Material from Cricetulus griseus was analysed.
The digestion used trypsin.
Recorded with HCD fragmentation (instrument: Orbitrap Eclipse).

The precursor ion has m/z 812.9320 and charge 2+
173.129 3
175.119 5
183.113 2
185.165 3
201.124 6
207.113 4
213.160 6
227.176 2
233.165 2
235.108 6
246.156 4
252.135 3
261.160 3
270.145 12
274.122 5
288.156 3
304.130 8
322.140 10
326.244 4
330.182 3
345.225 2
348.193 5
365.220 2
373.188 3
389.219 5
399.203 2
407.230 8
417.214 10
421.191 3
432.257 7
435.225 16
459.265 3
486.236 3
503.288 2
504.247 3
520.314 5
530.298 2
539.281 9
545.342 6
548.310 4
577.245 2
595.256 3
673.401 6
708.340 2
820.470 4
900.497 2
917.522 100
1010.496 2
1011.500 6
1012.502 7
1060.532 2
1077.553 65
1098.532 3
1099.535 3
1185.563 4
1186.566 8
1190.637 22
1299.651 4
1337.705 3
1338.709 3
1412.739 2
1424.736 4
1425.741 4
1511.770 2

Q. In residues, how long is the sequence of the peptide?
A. It has 14 residues.

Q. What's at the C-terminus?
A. Arginine, written R.

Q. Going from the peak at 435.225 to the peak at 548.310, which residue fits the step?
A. Measured gap 113.085 versus residue mass 113.084: a match to leucine or isoleucine (L/I).

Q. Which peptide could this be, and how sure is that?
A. ISSFLC(cam)PFQLSVAR
Estimated confidence: 99%

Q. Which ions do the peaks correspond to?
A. 917.52 [y8]; 1077.55 [y9]; 1190.64 [y10]; 435.23 [b4]; 270.15 [b3-H2O]; 322.14 [int SSF]; 417.21 [b4-H2O]; 539.28 [y9 2+]; 407.23 [a4]; 304.13 [int SSF-H2O]; 432.26 [y4]; 545.34 [y5]; 201.12 [b2]; 235.11 [int SF]; 673.40 [y6]; 274.12 [int LC(cam)]; 520.31 [a5]; 348.19 [int SFL]; 389.22 [int FQL]; 175.12 [y1]; 1425.74 [y12 isotope]; 548.31 [b5]; 1424.74 [y12]; 246.16 [y2]; 207.11 [int SF-CO]; 820.47 [y7]; 1338.71 [y11 isotope]; 261.16 [int FL]; 421.19 [int FLC(cam)]; 288.16 [b3]; 330.18 [int SFL-H2O]; 1337.71 [y11]; 173.13 [a2]; 459.27 [y8 2+]; 373.19 [int PFQ]; 183.11 [b2-H2O]; 233.17 [int FL-CO]; 1511.77 [y13]; 530.30 [b5-H2O]; 1060.53 [y9-NH3]; 345.23 [y3]; 900.50 [y8-NH3]; 708.34 [b6]

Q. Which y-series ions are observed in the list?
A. y1, y2, y3, y4, y5, y6, y7, y8, y9, y10, y11, y12 and y13.

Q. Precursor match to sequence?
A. Calculation gives m/z 812.9294, hence an error of +3.2 ppm.

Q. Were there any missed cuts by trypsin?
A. None.

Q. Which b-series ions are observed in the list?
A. b2, b3, b4, b5 and b6.